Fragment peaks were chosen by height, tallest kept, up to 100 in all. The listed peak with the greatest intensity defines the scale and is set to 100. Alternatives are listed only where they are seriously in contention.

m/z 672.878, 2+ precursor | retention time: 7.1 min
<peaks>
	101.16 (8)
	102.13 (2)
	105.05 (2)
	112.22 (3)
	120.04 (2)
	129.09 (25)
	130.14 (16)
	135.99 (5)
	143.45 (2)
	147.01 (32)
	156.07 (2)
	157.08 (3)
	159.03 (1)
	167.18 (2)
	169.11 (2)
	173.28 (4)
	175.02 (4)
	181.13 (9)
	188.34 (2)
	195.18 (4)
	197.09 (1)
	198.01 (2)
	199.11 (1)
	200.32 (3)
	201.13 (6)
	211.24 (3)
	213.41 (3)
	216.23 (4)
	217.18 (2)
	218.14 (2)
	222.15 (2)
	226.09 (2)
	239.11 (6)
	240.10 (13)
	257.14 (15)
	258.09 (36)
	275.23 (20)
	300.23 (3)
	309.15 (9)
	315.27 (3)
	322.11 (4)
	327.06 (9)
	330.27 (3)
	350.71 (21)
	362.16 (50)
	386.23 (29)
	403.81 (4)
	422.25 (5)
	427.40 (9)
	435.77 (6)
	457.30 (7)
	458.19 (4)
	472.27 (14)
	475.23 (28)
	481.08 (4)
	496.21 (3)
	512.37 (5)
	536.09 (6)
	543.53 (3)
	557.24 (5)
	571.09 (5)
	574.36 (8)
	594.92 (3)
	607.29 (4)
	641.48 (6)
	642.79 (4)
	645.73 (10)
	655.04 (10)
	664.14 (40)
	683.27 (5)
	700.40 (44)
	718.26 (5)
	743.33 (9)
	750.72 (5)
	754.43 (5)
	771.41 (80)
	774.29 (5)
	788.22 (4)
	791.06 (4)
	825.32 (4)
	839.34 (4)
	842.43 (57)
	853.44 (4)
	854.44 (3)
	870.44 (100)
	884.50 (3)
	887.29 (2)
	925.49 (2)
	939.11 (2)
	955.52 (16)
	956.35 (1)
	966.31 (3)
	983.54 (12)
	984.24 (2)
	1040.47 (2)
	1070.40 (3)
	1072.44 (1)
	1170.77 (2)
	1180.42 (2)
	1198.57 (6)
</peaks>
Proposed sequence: RVSEVEAVLSQK - near certain, 99%
Elemental formula: C57H101N17O20; Bonds covered: 8 of 11
Marked peaks: 129.09 a1 or y1-H2O, 147.01 y1, 239.11 b2-NH3, 257.14 y2-H2O, 275.23 y2, 315.27 a3, 350.71 b6^2, 362.16 y3, 386.23 b7^2, 457.30 y4-H2O, 472.27 b4, 475.23 y4, 574.36 y5, 594.92 y11^2, 664.14 precursor-H2O^2, 683.27 b6-NH3, 700.40 b6, 743.33 a7, 754.43 b7-NH3, 771.41 b7, 842.43 a8, 853.44 b8-NH3, 870.44 b8, 955.52 a9, 983.54 b9, 1198.57 b11

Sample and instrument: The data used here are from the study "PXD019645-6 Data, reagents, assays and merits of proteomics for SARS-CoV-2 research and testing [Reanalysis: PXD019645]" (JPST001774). For digestion, trypsin was used. The instrument used was Orbitrap Fusion Lumos. Fragment tolerance: 0.5 m/z.